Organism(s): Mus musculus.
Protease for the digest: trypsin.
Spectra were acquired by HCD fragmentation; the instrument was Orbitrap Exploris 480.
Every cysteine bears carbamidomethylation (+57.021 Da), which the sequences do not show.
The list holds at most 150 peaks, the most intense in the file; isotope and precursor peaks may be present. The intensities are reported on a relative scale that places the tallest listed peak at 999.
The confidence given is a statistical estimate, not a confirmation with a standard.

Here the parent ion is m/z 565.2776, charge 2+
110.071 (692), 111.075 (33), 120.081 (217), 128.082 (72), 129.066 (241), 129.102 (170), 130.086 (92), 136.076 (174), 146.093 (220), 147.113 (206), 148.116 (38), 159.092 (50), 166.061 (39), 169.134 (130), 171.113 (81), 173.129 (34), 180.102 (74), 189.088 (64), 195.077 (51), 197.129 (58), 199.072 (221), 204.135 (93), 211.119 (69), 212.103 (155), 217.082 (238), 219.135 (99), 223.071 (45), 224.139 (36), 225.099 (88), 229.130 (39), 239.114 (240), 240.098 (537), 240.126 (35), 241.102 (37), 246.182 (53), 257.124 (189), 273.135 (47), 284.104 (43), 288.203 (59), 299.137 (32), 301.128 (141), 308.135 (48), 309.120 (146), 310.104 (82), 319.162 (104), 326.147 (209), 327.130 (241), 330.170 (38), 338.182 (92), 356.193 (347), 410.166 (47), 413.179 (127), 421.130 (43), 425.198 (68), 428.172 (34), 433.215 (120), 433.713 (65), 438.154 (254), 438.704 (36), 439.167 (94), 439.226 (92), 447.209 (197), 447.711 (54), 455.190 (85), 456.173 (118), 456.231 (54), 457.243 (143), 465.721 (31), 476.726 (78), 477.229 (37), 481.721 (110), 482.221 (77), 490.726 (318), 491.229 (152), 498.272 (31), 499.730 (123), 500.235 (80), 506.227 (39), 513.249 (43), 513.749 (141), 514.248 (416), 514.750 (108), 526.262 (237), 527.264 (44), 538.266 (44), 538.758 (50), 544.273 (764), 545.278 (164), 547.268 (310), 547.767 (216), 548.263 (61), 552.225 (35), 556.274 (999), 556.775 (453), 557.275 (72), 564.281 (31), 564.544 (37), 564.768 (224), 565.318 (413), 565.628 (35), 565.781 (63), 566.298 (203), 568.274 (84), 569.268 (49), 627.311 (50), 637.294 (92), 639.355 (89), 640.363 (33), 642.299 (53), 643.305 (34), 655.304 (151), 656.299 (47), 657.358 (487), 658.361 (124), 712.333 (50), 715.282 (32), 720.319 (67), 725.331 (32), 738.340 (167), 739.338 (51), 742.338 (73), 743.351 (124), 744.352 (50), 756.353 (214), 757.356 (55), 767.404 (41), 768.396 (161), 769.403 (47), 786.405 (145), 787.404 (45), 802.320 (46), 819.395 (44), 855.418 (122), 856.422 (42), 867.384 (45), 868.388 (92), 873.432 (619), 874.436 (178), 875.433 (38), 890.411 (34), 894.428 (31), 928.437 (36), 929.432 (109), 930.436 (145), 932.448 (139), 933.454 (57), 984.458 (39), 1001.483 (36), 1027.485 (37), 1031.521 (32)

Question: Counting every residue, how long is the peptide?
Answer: Length: 10 residues.

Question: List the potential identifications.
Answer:
1. QQSEISTHSI, 0.99

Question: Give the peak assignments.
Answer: 110.071 -> Imm-H; 111.075 -> Imm-H isotope; 189.088 -> int(ST); 199.072 -> int(SE-H2O); 217.082 -> int(SE); 219.135 -> y2; 225.099 -> int(HS); 229.130 -> a2; 239.114 -> b2-H2O; 240.098 -> b2-NH3; 241.102 -> b2-NH3 isotope; 257.124 -> b2; 326.147 -> b3-H2O; 327.130 -> b3-NH3; 338.182 -> y3-H2O; 356.193 -> y3; 413.179 -> int(STHS); 439.226 -> y4-H2O; 447.209 -> b8-H2O++; 447.711 -> b8-H2O++ isotope; 455.190 -> b4-H2O; 456.173 -> b4-NH3; 457.243 -> y4; 490.726 -> b9-H2O++; 491.229 -> b9-H2O++ isotope; 499.730 -> b9++; 500.235 -> b9++ isotope; 526.262 -> y5-H2O; 527.264 -> y5-H2O isotope; 544.273 -> y5; 545.278 -> y5 isotope; 556.274 -> parent-H2O++; 556.775 -> parent-H2O++ isotope; 557.275 -> parent-H2O++ 2nd isotope; 568.274 -> b5-H2O; 655.304 -> b6-H2O; 657.358 -> y6; 658.361 -> y6 isotope; 756.353 -> b7-H2O; 757.356 -> b7-H2O isotope; 768.396 -> y7-H2O; 769.403 -> y7-H2O isotope; 786.405 -> y7; 787.404 -> y7 isotope; 855.418 -> y8-H2O; 856.422 -> y8-H2O isotope; 873.432 -> y8; 874.436 -> y8 isotope; 875.433 -> y8 2nd isotope; 984.458 -> y9-NH3; 1001.483 -> y9